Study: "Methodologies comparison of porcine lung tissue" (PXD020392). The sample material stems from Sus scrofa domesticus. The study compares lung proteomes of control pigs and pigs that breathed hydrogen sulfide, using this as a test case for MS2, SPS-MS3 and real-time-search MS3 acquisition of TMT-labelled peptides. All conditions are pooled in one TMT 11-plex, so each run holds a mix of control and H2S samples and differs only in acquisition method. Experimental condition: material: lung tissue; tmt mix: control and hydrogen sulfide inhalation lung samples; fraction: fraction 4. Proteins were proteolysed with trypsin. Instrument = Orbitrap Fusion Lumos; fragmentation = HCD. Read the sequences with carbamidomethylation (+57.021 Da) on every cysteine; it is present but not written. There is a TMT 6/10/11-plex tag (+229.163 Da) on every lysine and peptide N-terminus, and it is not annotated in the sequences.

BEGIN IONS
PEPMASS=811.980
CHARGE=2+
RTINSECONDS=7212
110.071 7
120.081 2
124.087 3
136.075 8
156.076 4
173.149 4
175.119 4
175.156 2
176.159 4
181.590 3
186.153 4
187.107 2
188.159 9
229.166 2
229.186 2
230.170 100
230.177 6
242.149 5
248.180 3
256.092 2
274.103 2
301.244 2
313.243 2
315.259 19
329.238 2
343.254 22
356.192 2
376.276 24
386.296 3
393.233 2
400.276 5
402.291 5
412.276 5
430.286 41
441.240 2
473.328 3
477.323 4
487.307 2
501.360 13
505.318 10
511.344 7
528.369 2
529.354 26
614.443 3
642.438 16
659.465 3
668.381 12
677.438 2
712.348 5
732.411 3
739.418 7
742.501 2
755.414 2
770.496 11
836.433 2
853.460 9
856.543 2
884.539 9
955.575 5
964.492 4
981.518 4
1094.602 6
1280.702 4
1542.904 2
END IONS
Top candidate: ISVLQNAYEK
Est. probability: 99%
Could also be: none in contention
Modified residues: only the fixed ones | Calculated mass: 1621.9445 Da | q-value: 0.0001 | Stretches of unproven order: none
Assigned peaks:
immonium Y 136.075
int SV 187.107
intact tag 230.170
int LQ 242.149
a1 315.259
b1 343.254
int LQN 356.192
y1 376.276
a2 402.291
b2-H2O 412.276
b2 430.286
y2-H2O 487.307
a3 501.360
y2 505.318
b3-H2O 511.344
b3 529.354
a4 614.443
b4 642.438
y3 668.381
y4 739.418
a5 742.501
b5 770.496
y5-NH3 836.433
y5 853.460
a6 856.543
b6 884.539
b7 955.575
y6-NH3 964.492
y6 981.518
y7 1094.602
y9 1280.702